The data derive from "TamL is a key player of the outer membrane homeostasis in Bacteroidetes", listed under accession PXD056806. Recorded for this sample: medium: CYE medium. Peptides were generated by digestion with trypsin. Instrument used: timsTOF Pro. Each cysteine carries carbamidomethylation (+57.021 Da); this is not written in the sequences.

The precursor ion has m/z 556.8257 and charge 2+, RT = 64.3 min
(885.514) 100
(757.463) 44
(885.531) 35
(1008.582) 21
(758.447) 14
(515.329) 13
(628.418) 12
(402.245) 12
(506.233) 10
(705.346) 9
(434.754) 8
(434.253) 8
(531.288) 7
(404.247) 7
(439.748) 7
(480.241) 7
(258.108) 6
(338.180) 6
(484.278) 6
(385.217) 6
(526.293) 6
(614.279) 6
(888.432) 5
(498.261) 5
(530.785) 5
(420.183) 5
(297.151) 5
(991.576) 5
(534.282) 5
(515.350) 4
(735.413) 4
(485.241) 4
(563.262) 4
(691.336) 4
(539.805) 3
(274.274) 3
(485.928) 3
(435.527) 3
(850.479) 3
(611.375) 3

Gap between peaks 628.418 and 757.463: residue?
The spacing comes out at 129.045. That corresponds to glutamate (E), residue mass 129.043.

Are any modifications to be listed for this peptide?
No modifications to list.

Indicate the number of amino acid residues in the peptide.
Residue count: 9.

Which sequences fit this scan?
#1 NIQELLQVR (confidence 99%)

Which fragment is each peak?
y7	885.514
y6	757.463
y4	515.329
y5	628.418
y3	402.245
y7-17^2+	434.754
y7-18^2+	434.253
QE internal	258.108
b3-18	338.180
IQEL internal	484.278
y3-17	385.217
b4	485.241

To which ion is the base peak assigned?
Peak at m/z 885.514, assigned y7: the last 7 residues (QELLQVR), charge 1+.